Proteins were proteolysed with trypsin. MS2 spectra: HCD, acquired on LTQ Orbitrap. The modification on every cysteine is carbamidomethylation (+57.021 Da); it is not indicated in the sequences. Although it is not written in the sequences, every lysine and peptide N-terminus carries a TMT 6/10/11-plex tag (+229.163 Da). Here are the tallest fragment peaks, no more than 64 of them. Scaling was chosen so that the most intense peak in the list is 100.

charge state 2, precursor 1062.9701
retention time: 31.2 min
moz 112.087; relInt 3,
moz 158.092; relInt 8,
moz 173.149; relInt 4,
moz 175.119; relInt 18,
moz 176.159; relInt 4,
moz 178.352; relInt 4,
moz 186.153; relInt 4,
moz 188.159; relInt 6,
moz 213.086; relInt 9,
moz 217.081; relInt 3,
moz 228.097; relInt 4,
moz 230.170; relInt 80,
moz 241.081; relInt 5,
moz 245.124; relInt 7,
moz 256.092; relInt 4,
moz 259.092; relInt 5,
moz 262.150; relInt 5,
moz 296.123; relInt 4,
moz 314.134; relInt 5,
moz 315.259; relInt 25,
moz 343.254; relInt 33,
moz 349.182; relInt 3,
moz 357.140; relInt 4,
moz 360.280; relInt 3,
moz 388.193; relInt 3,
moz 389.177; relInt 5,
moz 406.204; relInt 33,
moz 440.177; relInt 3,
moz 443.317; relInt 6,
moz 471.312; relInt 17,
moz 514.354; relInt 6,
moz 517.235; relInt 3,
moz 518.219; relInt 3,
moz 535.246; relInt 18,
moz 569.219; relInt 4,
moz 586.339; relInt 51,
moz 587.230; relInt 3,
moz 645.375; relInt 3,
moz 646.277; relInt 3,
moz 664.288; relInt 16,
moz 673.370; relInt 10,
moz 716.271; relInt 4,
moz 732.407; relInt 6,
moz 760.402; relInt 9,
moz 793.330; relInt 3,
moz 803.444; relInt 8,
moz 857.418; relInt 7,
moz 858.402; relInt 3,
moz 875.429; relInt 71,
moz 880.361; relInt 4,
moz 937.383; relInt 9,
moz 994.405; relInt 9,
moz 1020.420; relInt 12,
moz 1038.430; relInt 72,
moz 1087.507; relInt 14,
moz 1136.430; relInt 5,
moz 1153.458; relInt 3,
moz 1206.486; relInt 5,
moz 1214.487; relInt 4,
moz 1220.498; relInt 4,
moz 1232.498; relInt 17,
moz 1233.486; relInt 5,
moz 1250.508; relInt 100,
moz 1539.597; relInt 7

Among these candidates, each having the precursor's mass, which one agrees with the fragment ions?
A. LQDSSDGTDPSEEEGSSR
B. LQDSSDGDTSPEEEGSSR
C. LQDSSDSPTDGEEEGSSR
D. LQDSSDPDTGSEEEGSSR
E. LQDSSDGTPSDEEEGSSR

LQDSSDPDTGSEEEGSSR, labeled D. b and y ions matched: 16 for A, 15 for B, 15 for C, 20 for D and 15 for E.

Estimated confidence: 0.99
What each peak is:
y1: 175.119
y2: 262.150
y3: 349.182
y4: 406.204
y5: 535.246
y6: 664.288
y7: 793.330
y8: 880.361
y9: 937.383
y10: 1038.430
y11: 1153.458
y12: 1250.508
y15: 1539.597
b1: 343.254
b2: 471.312
b3: 586.339
b4: 673.370
b5: 760.402
b6: 875.429
b8: 1087.507
y1-NH3: 158.092
y2-NH3: 245.124
y4-H2O: 388.193
y4-NH3: 389.177
y5-H2O: 517.235
y5-NH3: 518.219
y6-H2O: 646.277
y10-H2O: 1020.420
y11-NH3: 1136.430
y12-H2O: 1232.498
y12-NH3: 1233.486
b6-H2O: 857.418
b6-NH3: 858.402
a1: 315.259
a2: 443.317
a4: 645.375
a5: 732.407
internal DP: 213.086
internal DT: 217.081
internal EE-H2O: 241.081
internal EE: 259.092
internal PDT-H2O: 296.123
internal PDT: 314.134
internal PDTGSE: 587.230
R-NH3 immonium: 112.087
whole tag: 230.170